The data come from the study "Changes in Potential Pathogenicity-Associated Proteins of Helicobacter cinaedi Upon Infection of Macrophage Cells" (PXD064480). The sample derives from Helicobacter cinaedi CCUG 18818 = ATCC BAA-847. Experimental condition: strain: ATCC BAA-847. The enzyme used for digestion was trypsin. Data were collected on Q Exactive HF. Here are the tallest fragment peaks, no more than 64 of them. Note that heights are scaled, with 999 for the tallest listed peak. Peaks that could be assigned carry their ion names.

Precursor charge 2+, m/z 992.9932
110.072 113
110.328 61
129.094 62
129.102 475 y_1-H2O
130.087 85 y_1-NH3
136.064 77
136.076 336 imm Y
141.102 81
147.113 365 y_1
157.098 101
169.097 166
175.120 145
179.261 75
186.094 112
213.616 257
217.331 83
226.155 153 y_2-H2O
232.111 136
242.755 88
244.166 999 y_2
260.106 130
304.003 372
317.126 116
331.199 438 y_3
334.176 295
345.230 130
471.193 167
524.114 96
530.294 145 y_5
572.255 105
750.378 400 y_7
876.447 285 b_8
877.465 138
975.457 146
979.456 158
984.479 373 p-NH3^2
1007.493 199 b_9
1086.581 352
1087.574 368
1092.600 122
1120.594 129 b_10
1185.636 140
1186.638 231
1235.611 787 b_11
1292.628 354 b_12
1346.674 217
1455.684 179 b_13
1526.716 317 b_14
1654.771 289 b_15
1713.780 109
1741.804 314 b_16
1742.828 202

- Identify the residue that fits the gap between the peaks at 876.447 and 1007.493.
  Gap of 131.046 observed, consistent with residue mass 131.040 for methionine (M).

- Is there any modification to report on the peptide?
  No.

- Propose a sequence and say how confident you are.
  {"RIATSFAEMLDGYAQSPK": "secure, 99%"}

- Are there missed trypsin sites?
  1 found, after R1.

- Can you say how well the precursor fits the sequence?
  -0.3 ppm, based on a calculated m/z of 992.9935.

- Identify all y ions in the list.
  y1, y2, y3, y5 and y7.